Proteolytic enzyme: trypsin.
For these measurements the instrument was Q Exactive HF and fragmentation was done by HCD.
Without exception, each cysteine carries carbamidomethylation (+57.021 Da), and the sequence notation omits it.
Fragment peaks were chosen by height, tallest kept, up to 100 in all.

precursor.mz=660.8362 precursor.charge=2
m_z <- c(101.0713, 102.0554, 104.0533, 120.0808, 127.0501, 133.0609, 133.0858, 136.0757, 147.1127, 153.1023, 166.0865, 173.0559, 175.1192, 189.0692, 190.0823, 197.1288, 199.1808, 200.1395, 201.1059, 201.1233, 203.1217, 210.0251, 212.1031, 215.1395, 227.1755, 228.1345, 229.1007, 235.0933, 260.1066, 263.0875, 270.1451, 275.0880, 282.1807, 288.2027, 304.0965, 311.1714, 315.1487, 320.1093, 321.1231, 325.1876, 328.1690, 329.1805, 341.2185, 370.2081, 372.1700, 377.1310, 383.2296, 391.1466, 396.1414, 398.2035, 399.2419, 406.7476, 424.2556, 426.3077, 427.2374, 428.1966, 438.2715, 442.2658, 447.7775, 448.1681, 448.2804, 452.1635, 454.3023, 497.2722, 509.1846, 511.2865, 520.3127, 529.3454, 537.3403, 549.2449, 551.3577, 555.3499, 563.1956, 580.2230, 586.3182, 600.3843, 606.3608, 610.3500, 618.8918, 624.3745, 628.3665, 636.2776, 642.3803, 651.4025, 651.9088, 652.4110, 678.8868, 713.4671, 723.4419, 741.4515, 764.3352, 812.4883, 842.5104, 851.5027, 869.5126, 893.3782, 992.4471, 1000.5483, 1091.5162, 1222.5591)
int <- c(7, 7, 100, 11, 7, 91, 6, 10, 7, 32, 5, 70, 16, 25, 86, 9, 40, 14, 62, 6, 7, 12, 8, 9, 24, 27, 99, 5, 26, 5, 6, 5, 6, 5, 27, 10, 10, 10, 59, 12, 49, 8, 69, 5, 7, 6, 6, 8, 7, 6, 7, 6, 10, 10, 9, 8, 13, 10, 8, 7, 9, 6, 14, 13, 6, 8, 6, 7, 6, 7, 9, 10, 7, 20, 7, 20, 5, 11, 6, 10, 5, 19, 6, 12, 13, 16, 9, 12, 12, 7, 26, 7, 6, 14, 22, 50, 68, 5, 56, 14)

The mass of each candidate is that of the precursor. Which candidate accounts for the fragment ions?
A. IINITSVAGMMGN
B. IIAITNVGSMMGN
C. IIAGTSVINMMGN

Answer: A
Count of matched b and y ions: 15 for A, 7 for B and 8 for C.

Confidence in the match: 0.99
Peaks accounted for: 104.0533 = imm(M) | 133.0609 = y1 | 173.0559 = y2-NH3 | 190.0823 = y2 | 199.1808 = a2 | 227.1755 = b2 | 228.1345 = internal VAG | 260.1066 = internal AGM | 304.0965 = y3-NH3 | 311.1714 = internal NIT-H2O | 320.1093 = internal GMM | 321.1231 = y3 | 329.1805 = internal NIT | 341.2185 = b3 | 377.1310 = internal GMMG | 391.1466 = internal AGMM | 426.3077 = a4 | 442.2658 = internal INIT | 452.1635 = y4 | 454.3023 = b4 | 509.1846 = y5 | 537.3403 = b5-H2O | 555.3499 = b5 | 563.1956 = y6-NH3 | 580.2230 = y6 | 624.3745 = b6-H2O | 642.3803 = b6 | 723.4419 = b7-H2O | 741.4515 = b7 | 812.4883 = b8 | 851.5027 = b9-H2O | 869.5126 = b9 | 1000.5483 = b10